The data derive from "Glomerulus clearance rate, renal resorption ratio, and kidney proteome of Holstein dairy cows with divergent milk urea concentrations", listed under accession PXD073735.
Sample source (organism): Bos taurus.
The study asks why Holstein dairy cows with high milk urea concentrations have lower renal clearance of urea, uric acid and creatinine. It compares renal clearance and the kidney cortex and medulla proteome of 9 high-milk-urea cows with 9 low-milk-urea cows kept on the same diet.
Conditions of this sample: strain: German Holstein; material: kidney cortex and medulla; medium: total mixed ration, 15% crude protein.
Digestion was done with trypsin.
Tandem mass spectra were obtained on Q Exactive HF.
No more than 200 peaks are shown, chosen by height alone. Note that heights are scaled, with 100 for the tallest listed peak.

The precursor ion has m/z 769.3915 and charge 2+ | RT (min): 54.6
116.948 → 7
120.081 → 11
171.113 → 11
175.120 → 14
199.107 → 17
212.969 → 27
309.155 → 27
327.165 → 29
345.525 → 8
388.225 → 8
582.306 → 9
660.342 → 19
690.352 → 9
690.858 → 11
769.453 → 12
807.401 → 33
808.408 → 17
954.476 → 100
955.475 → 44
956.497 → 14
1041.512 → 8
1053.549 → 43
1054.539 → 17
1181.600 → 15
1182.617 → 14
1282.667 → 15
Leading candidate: ASPTQVFFNSANVR [very high]
Elemental formula: C68H104N20O21
Monoisotopic mass: 1536.7685 Da
Precursor error: -0.0 ppm
Protein's organism: Bos taurus
Stretches of unproven order: A1-S2, N9-A11, N12-V13
Peaks accounted for: 120.081 (immonium F), 171.113 (int. PT-CO), 175.120 (y1), 199.107 (int. PT), 309.155 (int. PTQ-H2O), 327.165 (int. PTQ), 388.225 (y3), 582.306 (y10-H2O++), 660.342 (y6), 690.352 (y12++), 690.858 (y12++ 13C), 807.401 (y7), 808.408 (y7 13C), 954.476 (y8), 955.475 (y8 13C), 1053.549 (y9), 1181.600 (y10), 1282.667 (y11)